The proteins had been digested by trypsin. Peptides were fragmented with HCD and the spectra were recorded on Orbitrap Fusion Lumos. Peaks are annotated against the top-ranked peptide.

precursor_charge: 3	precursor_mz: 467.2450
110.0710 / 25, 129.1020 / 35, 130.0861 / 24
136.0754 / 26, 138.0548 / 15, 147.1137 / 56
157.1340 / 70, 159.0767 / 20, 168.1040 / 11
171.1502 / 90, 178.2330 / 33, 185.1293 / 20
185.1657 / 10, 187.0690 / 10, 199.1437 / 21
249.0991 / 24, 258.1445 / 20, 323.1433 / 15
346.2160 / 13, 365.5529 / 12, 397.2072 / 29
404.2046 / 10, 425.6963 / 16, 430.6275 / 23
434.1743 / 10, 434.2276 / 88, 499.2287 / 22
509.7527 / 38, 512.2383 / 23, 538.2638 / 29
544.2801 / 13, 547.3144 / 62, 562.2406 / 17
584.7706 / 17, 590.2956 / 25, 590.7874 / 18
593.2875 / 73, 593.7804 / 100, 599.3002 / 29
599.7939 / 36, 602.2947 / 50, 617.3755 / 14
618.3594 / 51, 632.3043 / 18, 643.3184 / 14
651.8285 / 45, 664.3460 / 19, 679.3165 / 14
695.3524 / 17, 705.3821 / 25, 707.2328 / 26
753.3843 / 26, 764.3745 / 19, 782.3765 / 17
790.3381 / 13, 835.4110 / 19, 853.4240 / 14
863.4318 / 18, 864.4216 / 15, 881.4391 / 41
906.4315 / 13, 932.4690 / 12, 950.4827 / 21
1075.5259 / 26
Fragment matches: 147.1137 y1, 434.2276 y4, 547.3144 y5, 618.3594 y6, 705.3821 y7, 950.4827 y10, 544.2801 y11++, 185.1293 b2, 695.3524 b7, 782.3765 b8, 853.4240 b9, 129.1020 y1-H2O, 130.0861 y1-NH3, 258.1445 y2-H2O, 932.4690 y10-H2O, 599.3002 y12-H2O++, 599.7939 y12-NH3++, 764.3745 b8-H2O, 835.4110 b9-H2O, 157.1340 a2, 110.0710 immonium H
Possible identities:
- ALQHSGTSALSAEK (99%)
Monoisotopic mass: 1398.7103 Da; Mass error: +2.0 ppm; Share of listed intensity explained: 38%; Bond coverage: 8 of 13; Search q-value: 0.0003; Residues the ladder does not order: A1-L2, S5-T7, S11-E13
Likely co-fragmented peptide: VVQGHQQLDSYK (3+, m/z 467.91): 199.1437 b2, 512.2383 y4, 753.3843 y6, 881.4391 y7, 1075.5259 y9